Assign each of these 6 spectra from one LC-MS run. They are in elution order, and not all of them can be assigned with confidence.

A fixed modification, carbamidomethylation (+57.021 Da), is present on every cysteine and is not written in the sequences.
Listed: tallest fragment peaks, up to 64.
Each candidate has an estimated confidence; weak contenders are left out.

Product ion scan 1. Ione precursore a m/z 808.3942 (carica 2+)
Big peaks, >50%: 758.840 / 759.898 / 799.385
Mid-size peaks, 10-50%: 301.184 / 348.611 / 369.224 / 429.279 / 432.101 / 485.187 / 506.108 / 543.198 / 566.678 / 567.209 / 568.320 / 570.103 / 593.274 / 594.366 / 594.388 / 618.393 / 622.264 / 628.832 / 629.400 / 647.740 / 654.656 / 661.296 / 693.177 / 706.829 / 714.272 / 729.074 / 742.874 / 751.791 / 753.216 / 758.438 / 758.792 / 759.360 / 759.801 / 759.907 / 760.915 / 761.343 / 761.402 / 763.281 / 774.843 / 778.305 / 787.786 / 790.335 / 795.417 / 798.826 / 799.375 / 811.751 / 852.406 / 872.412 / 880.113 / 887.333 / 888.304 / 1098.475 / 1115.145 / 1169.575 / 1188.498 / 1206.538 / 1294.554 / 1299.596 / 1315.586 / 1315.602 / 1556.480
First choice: EET(ph)YRVETVKPGK [tentative]; alternatively EETY(ph)RVETVKPGK [tentative]
Positional isomers that this scan does not fully resolve.
Assigned peaks, assuming the first: 799.385 (parent-H2O²⁺), 485.187 (b7-H2O²⁺), 706.829 (b11²⁺), 629.400 (y6), 1315.586 (b10), 301.184 (y3), 429.279 (y4), 661.296 (b5-H3PO4), 758.438 (y7)

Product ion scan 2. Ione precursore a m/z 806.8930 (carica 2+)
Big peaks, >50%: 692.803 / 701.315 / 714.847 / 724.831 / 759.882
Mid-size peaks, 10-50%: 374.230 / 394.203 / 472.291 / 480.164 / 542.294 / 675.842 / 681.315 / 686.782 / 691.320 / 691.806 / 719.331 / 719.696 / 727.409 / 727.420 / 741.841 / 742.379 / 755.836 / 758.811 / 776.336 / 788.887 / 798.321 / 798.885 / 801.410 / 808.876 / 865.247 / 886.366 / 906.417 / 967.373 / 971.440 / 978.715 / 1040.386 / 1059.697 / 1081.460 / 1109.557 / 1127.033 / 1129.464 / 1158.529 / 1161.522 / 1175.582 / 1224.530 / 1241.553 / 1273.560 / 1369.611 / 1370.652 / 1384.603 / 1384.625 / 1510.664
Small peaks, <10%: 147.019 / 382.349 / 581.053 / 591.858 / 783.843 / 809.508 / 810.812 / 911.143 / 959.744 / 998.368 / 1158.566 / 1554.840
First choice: LVQNSTY(ph)QNIQPK [fairly confident]
Share of listed intensity explained: 14%
Assigned peaks: 691.806 (y11-H2O²⁺), 741.841 (y12-NH3²⁺), 542.294 (b5), 886.366 (b7), 1369.611 (b11), 1224.530 (b10-NH3), 1158.529 (y9), 1241.553 (b10), 727.409 (y6)

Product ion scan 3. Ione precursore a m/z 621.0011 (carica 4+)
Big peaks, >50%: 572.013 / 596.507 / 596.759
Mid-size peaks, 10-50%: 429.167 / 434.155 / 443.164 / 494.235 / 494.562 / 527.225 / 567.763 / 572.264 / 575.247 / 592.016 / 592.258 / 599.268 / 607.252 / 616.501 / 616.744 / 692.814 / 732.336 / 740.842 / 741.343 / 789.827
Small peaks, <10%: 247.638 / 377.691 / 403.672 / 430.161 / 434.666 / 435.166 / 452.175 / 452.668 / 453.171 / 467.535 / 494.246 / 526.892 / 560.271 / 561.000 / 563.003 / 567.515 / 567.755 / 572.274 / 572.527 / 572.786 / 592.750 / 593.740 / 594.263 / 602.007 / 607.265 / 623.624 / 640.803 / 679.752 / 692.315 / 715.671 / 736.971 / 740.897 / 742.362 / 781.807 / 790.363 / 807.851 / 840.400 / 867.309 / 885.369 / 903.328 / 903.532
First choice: ERDHS(ph)PTPSVFNS(ph)DEERYR [tentative]; alternatively ERDHSPT(ph)PSVFNS(ph)DEERYR [doubtful]
Positional isomers that this scan does not fully resolve.
Assigned peaks, assuming the first: 596.507 (parent-H3PO4⁴⁺), 596.759 (parent-H3PO4⁴⁺+i), 789.827 (y12²⁺), 741.343 (y12-H3PO4²⁺+i), 740.842 (y12-H3PO4²⁺), 616.501 (parent-H2O⁴⁺), 443.164 (b7-H2O²⁺), 607.252 (b5-H3PO4), 599.268 (y9-H3PO4²⁺), 616.744 (parent-NH3⁴⁺), 692.315 (y11-H3PO4²⁺), 452.175 (b7²⁺), 903.328 (b7), 593.740 (b10²⁺), 526.892 (y12³⁺)

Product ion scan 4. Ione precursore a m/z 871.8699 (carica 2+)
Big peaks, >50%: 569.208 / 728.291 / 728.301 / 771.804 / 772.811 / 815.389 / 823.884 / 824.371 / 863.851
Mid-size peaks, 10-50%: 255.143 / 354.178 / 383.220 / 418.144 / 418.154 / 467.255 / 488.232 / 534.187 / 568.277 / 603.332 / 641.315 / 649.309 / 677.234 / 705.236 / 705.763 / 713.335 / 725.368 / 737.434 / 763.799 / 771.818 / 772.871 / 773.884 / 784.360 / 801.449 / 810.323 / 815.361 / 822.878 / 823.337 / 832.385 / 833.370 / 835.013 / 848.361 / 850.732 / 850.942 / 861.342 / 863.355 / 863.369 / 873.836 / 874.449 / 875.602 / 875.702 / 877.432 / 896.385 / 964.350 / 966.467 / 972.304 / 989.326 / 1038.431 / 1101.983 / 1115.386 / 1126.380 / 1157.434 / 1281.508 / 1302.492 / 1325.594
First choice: SLSPGGAALGY(ph)RDY(ph)R [fairly confident]
Share of listed intensity explained: 18%; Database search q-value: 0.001
Assigned peaks: 728.291 (y12²⁺), 771.804 (y13²⁺), 863.851 (parent-NH3²⁺+i), 418.144 (y2), 641.315 (b8), 863.355 (parent-NH3²⁺), 822.878 (parent-H3PO4²⁺), 1325.594 (b13), 972.304 (y6-NH3), 989.326 (y6)

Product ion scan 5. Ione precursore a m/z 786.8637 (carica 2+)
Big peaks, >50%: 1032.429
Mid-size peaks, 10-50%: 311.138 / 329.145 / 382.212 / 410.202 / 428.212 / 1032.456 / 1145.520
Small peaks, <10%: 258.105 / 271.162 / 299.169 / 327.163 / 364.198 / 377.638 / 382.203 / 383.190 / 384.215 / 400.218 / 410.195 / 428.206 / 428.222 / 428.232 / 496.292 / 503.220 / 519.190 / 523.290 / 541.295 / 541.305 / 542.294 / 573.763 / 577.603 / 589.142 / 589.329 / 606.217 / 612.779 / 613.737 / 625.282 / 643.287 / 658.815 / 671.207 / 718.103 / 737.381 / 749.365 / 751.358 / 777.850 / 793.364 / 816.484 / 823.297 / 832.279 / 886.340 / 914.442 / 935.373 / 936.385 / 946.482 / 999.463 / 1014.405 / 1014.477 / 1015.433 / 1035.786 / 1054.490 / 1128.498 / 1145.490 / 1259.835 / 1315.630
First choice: EQAVIPLTDSEY(ph)K [confident]
Share of listed intensity explained: 49%; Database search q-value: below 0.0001
Assigned peaks: 1032.429 (y8), 428.212 (b4), 1145.520 (y9), 329.145 (b3), 410.202 (b4-H2O), 311.138 (b3-H2O), 541.295 (b5), 519.190 (y3), 400.218 (a4), 1014.405 (y8-H2O), 258.105 (b2), 299.169 (internal QAV), 777.850 (parent-H2O²⁺), 606.217 (y4), 1315.630 (y11), 1128.498 (y9-NH3), 936.385 (y7+i), 935.373 (y7), 523.290 (b5-H2O)

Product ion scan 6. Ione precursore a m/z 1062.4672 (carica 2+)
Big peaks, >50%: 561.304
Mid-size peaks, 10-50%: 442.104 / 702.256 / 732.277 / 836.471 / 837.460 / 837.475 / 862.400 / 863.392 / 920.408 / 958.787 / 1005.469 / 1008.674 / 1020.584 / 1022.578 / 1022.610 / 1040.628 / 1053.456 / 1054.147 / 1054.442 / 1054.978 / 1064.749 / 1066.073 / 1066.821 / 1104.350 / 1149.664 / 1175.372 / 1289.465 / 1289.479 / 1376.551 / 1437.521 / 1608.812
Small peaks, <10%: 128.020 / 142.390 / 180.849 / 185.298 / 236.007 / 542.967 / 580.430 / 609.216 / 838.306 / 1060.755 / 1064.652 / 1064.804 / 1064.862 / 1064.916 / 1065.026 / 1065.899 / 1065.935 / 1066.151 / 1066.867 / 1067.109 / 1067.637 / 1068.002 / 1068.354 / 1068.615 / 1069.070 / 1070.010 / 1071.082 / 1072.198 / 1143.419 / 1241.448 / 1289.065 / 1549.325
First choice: DGIDDESY(ph)EAIFKPVMSK [leaning]; alternatively DGIDDES(ph)YEAIFKPVMSK [doubtful]
Positional isomers that this scan does not fully resolve.
Assigned peaks, assuming the first: 561.304 (y5), 1053.456 (parent-H2O²⁺), 862.400 (y14²⁺), 836.471 (y7), 1175.372 (b10), 1020.584 (y9), 1104.350 (b9), 732.277 (b7)

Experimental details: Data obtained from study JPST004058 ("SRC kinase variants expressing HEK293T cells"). The analysed material came from Homo sapiens. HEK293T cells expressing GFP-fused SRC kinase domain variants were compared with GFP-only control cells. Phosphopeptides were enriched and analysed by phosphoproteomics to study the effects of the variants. Sample conditions: strain: HEK293T; material: cell lysate; extract: TiO2 phosphopeptide enrichment. Proteolysis: trypsin.